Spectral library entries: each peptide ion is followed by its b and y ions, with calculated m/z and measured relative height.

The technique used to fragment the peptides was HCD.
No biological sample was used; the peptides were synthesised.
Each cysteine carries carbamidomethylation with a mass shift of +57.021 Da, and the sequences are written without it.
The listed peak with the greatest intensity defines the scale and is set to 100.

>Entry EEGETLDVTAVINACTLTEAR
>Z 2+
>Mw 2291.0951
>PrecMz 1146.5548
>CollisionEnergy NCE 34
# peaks
picco 175.119 int. 100 y1
picco 246.156 int. 15 y2
picco 316.114 int. 11 b3
picco 476.246 int. 21 y4
picco 921.446 int. 17 y8
picco 1035.489 int. 16 y9
picco 1148.573 int. 17 y10
picco 1247.641 int. 16 y11
picco 1633.821 int. 29 y15
picco 1703.779 int. 42 b16

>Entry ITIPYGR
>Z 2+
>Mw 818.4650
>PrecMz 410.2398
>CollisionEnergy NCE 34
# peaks
picco 175.119 int. 16 y1
picco 215.139 int. 16 b2
picco 232.140 int. 6 y2
picco 246.632 int. 12 y4^2
picco 303.174 int. 1 y5^2
picco 395.204 int. 12 y3
picco 492.257 int. 100 y4
picco 605.341 int. 27 y5
picco 706.388 int. 26 y6

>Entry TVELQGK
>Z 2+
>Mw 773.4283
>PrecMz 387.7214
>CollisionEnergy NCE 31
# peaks
picco 147.113 int. 17 y1
picco 201.123 int. 45 b2
picco 204.134 int. 17 y2
picco 287.663 int. 1 y5^2
picco 330.166 int. 5 b3
picco 332.193 int. 14 y3
picco 337.198 int. 6 y6^2
picco 443.250 int. 2 b4
picco 445.277 int. 14 y4
picco 574.320 int. 100 y5
picco 628.330 int. 1 b6
picco 673.388 int. 9 y6

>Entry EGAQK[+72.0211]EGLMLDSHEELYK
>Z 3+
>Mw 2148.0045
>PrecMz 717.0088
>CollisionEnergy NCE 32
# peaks
picco 147.113 int. 86 y1
picco 187.071 int. 63 b2
picco 258.108 int. 17 b3
picco 310.176 int. 49 y2
picco 341.176 int. 19 y5^2
picco 358.167 int. 5 b6^2
picco 386.167 int. 14 b4
picco 409.706 int. 12 y6^2
picco 423.260 int. 14 y3
picco 453.222 int. 33 y7^2
picco 510.735 int. 17 y8^2
picco 552.303 int. 23 y4
picco 567.277 int. 21 y9^2
picco 586.283 int. 11 b5
picco 632.798 int. 49 y10^2
picco 681.345 int. 25 y5
picco 689.340 int. 30 y11^2
picco 715.326 int. 4 b6
picco 717.850 int. 100 y12^2
picco 772.347 int. 8 b7
picco 782.372 int. 31 y13^2
picco 818.404 int. 20 y6
picco 882.430 int. 29 y14^2
picco 885.431 int. 2 b8
picco 905.436 int. 40 y7
picco 920.425 int. 2 b16^2
picco 946.459 int. 11 y15^2
picco 1010.488 int. 4 y17^2
picco 1016.472 int. 7 b9
picco 1020.463 int. 66 y8
picco 1129.556 int. 3 b10
picco 1133.547 int. 52 y9
picco 1264.588 int. 62 y10
picco 1331.615 int. 1 b12
picco 1377.672 int. 5 y11
picco 1434.693 int. 4 y12
picco 1597.716 int. 1 b14

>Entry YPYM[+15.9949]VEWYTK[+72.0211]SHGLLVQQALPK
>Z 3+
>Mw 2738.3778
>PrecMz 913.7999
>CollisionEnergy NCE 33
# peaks
picco 147.113 int. 23 y1
picco 244.166 int. 100 y2
picco 261.123 int. 25 b2
picco 357.250 int. 8 y3
picco 424.187 int. 7 b3
picco 428.287 int. 10 y4
picco 571.222 int. 9 b4
picco 670.291 int. 7 b5
picco 922.422 int. 11 b14^2
picco 978.964 int. 15 b15^2
picco 1035.555 int. 13 y17^2
picco 1066.662 int. 11 y10
picco 1192.075 int. 8 b19^2

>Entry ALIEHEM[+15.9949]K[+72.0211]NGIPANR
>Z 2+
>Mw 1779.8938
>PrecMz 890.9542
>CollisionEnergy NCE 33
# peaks
picco 175.119 int. 11 y1
picco 185.128 int. 15 b2
picco 289.162 int. 4 y2
picco 298.213 int. 9 b3
picco 360.199 int. 3 y3
picco 427.255 int. 2 b4
picco 457.252 int. 100 y4
picco 564.314 int. 12 b5
picco 570.336 int. 4 y5
picco 627.357 int. 15 y6
picco 677.830 int. 12 y11^2
picco 693.357 int. 16 b6
picco 711.358 int. 1 b12^2
picco 741.400 int. 17 y7
picco 742.352 int. 2 y12^2
picco 798.894 int. 5 y13^2
picco 803.898 int. 2 b14^2
picco 840.392 int. 6 b7
picco 941.516 int. 16 y8
picco 1040.508 int. 3 b8
picco 1088.552 int. 10 y9
picco 1211.573 int. 8 b10
picco 1217.594 int. 10 y10
picco 1324.657 int. 10 b11
picco 1354.653 int. 7 y11
picco 1421.709 int. 1 b12
picco 1483.696 int. 5 y12

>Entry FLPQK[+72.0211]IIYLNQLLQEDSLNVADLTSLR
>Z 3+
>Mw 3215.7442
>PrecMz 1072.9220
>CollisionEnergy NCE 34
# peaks
picco 175.119 int. 41 y1
picco 261.160 int. 13 b2
picco 288.203 int. 13 y2
picco 358.213 int. 7 b3
picco 375.235 int. 36 y3
picco 456.781 int. 5 b7^2
picco 476.283 int. 40 y4
picco 486.271 int. 6 b4
picco 589.367 int. 88 y5
picco 652.346 int. 2 y12^2
picco 686.387 int. 34 b5
picco 704.394 int. 45 y6
picco 715.906 int. 6 b11^2
picco 775.431 int. 100 y7
picco 799.471 int. 48 b6
picco 874.499 int. 35 y8
picco 912.555 int. 39 b7
picco 988.542 int. 90 y9
picco 1075.619 int. 27 b8
picco 1101.626 int. 40 y10
picco 1188.658 int. 66 y11
picco 1303.685 int. 68 y12
picco 1432.728 int. 59 y13
picco 1560.786 int. 42 y14
picco 1673.870 int. 31 y15
picco 1786.954 int. 8 y16

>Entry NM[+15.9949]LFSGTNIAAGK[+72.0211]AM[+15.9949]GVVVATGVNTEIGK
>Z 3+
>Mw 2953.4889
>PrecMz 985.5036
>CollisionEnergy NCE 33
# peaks
picco 147.113 int. 89 y1
picco 204.134 int. 16 y2
picco 262.086 int. 81 b2
picco 317.218 int. 36 y3
picco 375.170 int. 54 b3
picco 522.238 int. 23 b4
picco 547.309 int. 20 y5
picco 661.352 int. 30 y6
picco 817.441 int. 43 y8
picco 918.489 int. 60 y9
picco 989.526 int. 63 y10
picco 994.466 int. 37 b9
picco 1037.564 int. 33 y21^2
picco 1065.503 int. 23 b10
picco 1088.595 int. 95 y11
picco 1187.663 int. 100 y12

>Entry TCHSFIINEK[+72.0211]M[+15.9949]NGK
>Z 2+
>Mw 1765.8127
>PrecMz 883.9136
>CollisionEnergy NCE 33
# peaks
picco 147.113 int. 42 y1
picco 204.134 int. 44 y2
picco 318.177 int. 69 y3
picco 465.213 int. 66 y4
picco 665.329 int. 65 y5
picco 753.375 int. 97 y12^2
picco 794.371 int. 43 y6
picco 908.414 int. 97 y7
picco 1021.498 int. 100 y8
picco 1134.582 int. 54 y9
picco 1281.651 int. 69 y10
picco 1368.683 int. 84 y11
picco 1505.742 int. 41 y12

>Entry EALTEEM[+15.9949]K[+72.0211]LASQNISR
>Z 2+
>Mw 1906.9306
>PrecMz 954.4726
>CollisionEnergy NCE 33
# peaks
picco 175.119 int. 33 y1
picco 201.087 int. 22 b2
picco 262.151 int. 31 y2
picco 375.235 int. 10 y3
picco 415.219 int. 8 b4
picco 489.278 int. 27 y4
picco 617.337 int. 17 y5
picco 704.369 int. 78 y6
picco 775.406 int. 100 y7
picco 888.490 int. 55 y8
picco 1088.606 int. 45 y9
picco 1235.641 int. 12 y10
picco 1364.684 int. 14 y11
picco 1493.726 int. 12 y12